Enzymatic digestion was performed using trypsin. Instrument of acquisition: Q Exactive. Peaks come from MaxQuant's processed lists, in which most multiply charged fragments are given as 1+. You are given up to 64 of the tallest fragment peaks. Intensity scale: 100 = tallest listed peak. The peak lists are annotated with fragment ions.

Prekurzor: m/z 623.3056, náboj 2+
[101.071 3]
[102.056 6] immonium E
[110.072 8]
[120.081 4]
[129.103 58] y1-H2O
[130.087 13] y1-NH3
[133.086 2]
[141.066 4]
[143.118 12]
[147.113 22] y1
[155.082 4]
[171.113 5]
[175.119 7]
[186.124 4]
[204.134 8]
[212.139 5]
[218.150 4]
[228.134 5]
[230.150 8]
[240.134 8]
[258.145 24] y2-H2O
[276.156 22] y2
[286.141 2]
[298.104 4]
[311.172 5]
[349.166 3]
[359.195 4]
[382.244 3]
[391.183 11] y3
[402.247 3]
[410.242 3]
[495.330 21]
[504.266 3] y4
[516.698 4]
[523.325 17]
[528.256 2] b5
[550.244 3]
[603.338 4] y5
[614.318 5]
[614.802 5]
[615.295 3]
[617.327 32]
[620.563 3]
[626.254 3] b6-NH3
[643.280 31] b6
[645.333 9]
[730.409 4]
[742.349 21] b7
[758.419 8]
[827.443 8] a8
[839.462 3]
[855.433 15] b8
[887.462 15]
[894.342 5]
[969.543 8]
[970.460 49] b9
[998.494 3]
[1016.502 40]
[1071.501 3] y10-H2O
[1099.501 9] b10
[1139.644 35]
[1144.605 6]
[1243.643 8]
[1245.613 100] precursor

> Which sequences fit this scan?
RGNAEDVIDEK - secure, 99%